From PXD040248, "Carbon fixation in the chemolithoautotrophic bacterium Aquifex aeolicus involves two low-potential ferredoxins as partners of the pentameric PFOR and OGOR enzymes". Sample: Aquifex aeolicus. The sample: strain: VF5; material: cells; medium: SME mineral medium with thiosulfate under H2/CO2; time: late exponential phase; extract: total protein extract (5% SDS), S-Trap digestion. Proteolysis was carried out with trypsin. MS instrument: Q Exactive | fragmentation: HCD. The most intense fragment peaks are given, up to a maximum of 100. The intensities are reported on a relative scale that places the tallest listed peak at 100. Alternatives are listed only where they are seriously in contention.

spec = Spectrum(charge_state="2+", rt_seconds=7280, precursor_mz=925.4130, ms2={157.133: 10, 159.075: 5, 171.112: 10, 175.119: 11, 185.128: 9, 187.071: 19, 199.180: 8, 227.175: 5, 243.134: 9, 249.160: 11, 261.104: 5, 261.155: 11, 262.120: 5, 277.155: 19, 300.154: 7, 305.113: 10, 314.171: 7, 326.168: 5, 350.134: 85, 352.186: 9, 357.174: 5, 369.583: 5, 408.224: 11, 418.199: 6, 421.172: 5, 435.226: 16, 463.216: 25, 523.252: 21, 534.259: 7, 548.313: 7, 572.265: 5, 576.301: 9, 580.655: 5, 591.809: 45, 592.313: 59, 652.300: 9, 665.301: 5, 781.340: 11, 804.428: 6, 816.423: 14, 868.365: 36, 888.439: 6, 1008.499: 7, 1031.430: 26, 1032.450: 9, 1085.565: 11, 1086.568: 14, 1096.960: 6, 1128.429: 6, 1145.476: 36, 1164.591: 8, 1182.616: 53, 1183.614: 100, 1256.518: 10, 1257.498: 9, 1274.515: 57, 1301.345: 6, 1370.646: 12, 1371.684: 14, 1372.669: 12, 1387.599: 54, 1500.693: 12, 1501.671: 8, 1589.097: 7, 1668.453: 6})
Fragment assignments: [(261.155, "y2 +NK"), (408.224, "y3 +F"), (523.252, "y4 +D"), (652.300, "y5 +E"), (781.340, "y6 +E"), (868.365, "y7 +S"), (1031.430, "y8 +Y"), (1145.476, "y9 +N"), (1274.515, "y10 +E"), (1387.599, "y11 +L"), (1500.693, "y12 +L"), (187.071, "b2 +GE"), (350.134, "b3 +Y"), (463.216, "b4 +L"), (576.301, "b5 +L"), (1256.518, "y10-H2O"), (1257.498, "y10-NH3"), (159.075, "a2"), (435.226, "a4"), (199.180, "LL-CO internal"), (227.175, "LL internal"), (243.134, "LE internal"), (249.160, "YL-CO internal"), (262.120, "FN internal"), (277.155, "YL internal"), (357.174, "LEN internal")]
Possible peptides:
  GEYLLENYSEEDFNK	very high, 99%
Formula: C82H116N18O31 | Calculated monoisotopic mass: 1848.8054 Da | Share of listed intensity explained: 49% | Bond coverage: 12 of 14 | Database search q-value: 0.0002 | Organism: Aquifex aeolicus | Observed mass: 1848.811 Da